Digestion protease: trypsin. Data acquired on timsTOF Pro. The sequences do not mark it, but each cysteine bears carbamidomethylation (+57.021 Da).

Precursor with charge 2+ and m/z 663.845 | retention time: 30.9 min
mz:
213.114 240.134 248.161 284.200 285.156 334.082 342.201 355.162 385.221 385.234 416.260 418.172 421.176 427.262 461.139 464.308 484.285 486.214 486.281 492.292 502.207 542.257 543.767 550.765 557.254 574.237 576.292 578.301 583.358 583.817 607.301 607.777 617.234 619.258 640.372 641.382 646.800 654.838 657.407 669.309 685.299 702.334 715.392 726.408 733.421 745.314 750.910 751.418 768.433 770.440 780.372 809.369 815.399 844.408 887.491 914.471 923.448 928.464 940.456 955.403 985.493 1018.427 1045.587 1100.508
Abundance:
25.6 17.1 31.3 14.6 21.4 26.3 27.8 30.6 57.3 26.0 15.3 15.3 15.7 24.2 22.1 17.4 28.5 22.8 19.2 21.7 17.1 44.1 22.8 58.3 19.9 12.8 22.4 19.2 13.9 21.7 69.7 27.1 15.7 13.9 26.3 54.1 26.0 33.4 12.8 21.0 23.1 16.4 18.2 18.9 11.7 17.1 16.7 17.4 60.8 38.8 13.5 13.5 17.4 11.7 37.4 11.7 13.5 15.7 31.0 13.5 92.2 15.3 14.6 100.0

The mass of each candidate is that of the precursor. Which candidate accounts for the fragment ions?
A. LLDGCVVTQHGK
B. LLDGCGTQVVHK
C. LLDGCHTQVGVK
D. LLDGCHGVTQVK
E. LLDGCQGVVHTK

The answer is E. Series b and y, matched ions: 7 for A, 7 for B, 7 for C, 7 for D and 12 for E.

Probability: 0.99
Assignments:
y10: 1100.508
y9: 985.493
y11^2+: 607.301
y7: 768.433
y10^2+: 550.765
y3: 385.221
y10-NH3^2+: 542.257
parent-H2O^2+: 654.838
y2: 248.161
y4: 484.285
b3: 342.201
y6: 640.372
int DGCQ: 461.139
int QGV: 285.156
b6-H2O: 669.309
y7-NH3: 751.418
y8: 928.464
y5: 583.358